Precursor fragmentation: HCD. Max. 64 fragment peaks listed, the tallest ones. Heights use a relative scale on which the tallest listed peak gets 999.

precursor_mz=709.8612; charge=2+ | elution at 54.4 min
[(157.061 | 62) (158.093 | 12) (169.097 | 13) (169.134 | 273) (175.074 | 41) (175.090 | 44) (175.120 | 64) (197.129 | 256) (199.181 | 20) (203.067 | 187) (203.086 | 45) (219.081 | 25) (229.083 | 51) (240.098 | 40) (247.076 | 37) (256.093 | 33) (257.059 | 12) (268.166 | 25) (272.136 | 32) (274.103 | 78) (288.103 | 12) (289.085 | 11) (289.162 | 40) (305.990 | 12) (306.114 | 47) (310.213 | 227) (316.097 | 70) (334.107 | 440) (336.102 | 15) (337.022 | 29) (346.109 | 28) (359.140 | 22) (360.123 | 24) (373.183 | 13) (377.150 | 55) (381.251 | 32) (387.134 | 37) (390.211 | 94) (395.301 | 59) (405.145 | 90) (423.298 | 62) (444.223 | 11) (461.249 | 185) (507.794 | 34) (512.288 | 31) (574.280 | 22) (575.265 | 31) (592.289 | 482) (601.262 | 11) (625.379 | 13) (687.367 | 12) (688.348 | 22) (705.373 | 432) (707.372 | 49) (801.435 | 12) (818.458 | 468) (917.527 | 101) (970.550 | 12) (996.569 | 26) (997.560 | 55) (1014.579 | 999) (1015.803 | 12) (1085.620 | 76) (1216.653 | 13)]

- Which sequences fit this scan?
  #1 SDMAPVLIMATNR 99%

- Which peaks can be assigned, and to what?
  158.093: y1-NH3, 169.097: int AP, 169.134: int PV-CO, 175.074: a2, 175.090: int MA-CO, 175.120: y1, 197.129: int PV, 203.067: b2, 203.086: int MA, 219.081: int DM-CO, 247.076: int DM, 268.166: int APV, 272.136: y2-NH3, 289.162: y2, 306.114: a3, 310.213: int PVL, 316.097: b3-H2O, 334.107: b3, 373.183: y3-NH3, 377.150: a4, 381.251: int APVL, 387.134: b4-H2O, 390.211: y3, 405.145: b4, 423.298: int PVLI, 444.223: y4-NH3, 461.249: y4, 507.794: y9(2+), 574.280: y5-H2O, 575.265: y5-NH3, 592.289: y5, 601.262: b6, 625.379: int PVLIMA, 687.367: y6-H2O, 688.348: y6-NH3, 705.373: y6, 801.435: y7-NH3, 818.458: y7, 917.527: y8, 996.569: y9-H2O, 997.560: y9-NH3, 1014.579: y9, 1085.620: y10, 1216.653: y11

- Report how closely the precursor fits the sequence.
  m/z (calc) = 709.8602; error = +1.5 ppm.